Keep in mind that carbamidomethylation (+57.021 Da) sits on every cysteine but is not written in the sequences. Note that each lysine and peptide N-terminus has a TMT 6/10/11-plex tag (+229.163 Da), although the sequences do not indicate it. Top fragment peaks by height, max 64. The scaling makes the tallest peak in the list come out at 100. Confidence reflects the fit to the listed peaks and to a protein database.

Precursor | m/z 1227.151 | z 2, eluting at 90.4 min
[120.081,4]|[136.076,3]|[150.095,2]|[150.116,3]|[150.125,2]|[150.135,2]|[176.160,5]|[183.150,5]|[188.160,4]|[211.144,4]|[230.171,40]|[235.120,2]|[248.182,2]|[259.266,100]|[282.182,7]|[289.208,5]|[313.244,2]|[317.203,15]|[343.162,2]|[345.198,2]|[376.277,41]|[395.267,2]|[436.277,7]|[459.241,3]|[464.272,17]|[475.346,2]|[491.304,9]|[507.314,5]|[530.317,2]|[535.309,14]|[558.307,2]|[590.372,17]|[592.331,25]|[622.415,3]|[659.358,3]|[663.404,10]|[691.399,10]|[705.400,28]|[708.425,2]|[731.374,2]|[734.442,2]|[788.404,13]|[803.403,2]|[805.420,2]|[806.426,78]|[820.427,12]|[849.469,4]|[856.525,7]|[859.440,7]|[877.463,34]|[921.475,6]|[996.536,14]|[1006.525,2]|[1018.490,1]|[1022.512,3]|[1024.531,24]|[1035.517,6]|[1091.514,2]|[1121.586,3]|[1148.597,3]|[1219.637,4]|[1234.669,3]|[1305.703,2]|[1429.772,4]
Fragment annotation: y1 (376.277); y2 (491.304); y3 (590.372); y4 (705.400); y5 (820.427); y6 (921.475); y7 (1035.517); y8 (1148.597); y9 (1219.637); y11 (1429.772); b1 (317.203); b2 (464.272); b3 (535.309); b4 (592.331); b5 (691.399); b6 (806.426); b7 (877.463); b8 (1024.531); b9 (1121.586); b10 (1234.669); b11 (1305.703); y5-NH3 (803.403); y7-NH3 (1018.490); b8-H2O (1006.525); a1 (289.208); a2 (436.277); a3 (507.314); a5 (663.404); a7 (849.469); a8 (996.536); int(PI-CO) (183.150); int(PI) (211.144); int(PIA) (282.182); int(AGVD) (343.162); int(PIAL) (395.267); immonium F (120.081); cleaved tag (230.171)
Assignment: SFAGVDAFPIALNTN[Deamidated]DVDK (99%)
Mods: deamidation on N15; Molecular formula: C105[13C]8H175N23[15N]2O35; Calculated mass: 2452.2892 Da; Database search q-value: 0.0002; Protein: Bifunctional malic/malolactic enzyme (ytsJ, O34962); Location: 97-115; Species: Bacillus subtilis; Neutral mass: 2452.287 Da; Residues the ladder does not order: none

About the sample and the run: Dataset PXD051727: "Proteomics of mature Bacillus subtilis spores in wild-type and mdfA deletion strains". The sample originates from Bacillus subtilis PY79. Sample conditions: strain: PY79; material: mature spores; extract: high pH reversed-phase peptide fraction; fraction: 4. Cleaved with trypsin. For these measurements the instrument was Orbitrap Fusion.